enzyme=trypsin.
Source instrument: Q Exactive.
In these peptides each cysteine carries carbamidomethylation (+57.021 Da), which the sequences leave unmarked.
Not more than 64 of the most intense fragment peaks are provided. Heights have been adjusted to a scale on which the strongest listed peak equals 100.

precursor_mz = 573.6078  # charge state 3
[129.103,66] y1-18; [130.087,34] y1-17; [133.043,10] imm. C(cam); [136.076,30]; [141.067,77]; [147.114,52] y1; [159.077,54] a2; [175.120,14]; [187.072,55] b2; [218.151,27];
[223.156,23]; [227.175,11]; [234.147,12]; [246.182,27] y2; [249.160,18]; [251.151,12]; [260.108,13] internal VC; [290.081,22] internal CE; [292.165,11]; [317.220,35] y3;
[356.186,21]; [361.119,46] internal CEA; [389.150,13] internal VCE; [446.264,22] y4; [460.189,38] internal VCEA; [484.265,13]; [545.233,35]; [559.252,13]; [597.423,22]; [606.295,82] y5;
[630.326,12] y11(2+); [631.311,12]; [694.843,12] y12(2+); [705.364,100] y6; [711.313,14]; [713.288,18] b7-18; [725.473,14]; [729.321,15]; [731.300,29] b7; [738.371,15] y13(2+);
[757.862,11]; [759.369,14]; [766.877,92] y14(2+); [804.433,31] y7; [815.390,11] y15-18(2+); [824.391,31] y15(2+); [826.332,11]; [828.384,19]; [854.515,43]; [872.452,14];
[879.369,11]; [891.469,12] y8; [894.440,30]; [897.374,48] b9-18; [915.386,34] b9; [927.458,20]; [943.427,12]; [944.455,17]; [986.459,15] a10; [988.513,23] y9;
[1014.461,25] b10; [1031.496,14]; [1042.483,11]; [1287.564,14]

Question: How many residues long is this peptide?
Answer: 16 residues in total.

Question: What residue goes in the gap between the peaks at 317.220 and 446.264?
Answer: The residue mass of glutamate (E) is 129.043, which matches the gap of 129.044.

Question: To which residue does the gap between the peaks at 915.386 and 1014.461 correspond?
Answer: That is a gap of 99.075, so it matches valine (V) (residue mass 99.068).

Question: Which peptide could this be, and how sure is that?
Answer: ADGSERDPSVVCEAVK
Confidence in the match: 0.99

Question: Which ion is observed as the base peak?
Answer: m/z 705.364 is assigned as y6, that is, the last 6 residues (VCEAVK), charge 1+.

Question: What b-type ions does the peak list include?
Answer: b2, b7, b9 and b10.

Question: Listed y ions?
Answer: y1, y2, y3, y4, y5, y6, y7, y8, y9, y11, y12, y13, y14 and y15.